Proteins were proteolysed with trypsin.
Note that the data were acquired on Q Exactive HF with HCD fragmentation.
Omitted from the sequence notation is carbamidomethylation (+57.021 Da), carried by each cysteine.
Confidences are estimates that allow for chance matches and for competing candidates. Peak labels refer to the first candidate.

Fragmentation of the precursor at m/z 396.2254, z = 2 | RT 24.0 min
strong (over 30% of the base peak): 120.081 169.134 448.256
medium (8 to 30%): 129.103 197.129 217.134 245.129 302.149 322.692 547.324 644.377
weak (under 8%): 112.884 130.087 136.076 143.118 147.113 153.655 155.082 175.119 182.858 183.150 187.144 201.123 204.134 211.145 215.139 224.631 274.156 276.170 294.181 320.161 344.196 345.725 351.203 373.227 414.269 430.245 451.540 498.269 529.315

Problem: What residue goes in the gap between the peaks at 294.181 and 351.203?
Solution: The difference is 57.022, which corresponds to glycine (G), residue mass 57.021.

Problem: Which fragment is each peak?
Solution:
immonium F 120.081
y1-H2O 129.103
y1-NH3 130.087
y1 147.113
PG internal 155.082
PV-CO internal 169.134
PV internal 197.129
a2 217.134
y4++ 224.631
b2 245.129
y2-H2O 276.170
y2 294.181
PGF internal 302.149
y6++ 322.692
b3 344.196
y3 351.203
y4-H2O 430.245
y4 448.256
b5 498.269
y5 547.324
y6 644.377

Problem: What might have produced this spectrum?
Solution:
  FPVPGFK 99%

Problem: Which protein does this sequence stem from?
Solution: Glycogen phosphorylase (GPH1, P06738), residues 287 to 293.

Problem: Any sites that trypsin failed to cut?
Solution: Missed sites: 0.